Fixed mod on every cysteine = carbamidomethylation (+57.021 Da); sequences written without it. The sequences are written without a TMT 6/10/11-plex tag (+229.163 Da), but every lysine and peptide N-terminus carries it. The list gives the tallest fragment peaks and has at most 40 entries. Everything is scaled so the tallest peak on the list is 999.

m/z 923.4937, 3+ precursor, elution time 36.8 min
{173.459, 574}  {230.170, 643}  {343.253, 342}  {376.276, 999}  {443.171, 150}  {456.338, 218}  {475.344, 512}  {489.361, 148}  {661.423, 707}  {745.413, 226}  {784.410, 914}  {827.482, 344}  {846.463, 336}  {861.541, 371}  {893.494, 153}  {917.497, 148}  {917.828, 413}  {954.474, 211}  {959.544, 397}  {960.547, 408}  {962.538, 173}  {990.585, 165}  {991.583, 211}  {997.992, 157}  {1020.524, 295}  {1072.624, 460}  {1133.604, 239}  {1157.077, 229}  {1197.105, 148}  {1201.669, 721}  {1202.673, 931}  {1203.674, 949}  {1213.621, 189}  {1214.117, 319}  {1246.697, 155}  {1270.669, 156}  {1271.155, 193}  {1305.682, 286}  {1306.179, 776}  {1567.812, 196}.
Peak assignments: no ion series assigned
Peptide matches: no peptide assigned

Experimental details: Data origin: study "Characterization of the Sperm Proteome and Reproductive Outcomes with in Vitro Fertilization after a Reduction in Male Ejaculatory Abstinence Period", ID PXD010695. The sample originates from Homo sapiens. Sample conditions: material: sperm from semen; clinical group: normal. The enzyme used for digestion was trypsin. These are HCD spectra acquired on Orbitrap Fusion.